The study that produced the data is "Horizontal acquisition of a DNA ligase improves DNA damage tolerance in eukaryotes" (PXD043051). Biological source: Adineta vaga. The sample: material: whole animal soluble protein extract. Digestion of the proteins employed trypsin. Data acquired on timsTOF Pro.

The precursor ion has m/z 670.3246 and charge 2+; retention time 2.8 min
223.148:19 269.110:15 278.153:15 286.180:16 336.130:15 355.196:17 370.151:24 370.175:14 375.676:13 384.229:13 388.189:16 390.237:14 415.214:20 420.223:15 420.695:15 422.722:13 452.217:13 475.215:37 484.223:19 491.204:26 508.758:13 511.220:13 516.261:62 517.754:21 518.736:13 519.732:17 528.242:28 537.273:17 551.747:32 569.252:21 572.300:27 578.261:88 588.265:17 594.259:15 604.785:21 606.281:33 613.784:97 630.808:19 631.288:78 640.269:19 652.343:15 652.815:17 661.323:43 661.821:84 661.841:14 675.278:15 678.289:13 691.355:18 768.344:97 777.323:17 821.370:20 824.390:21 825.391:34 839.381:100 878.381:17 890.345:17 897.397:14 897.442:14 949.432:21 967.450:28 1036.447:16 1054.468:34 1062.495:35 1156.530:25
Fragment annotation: none
Putative peptide: unassigned
Neutral mass: 1338.635 Da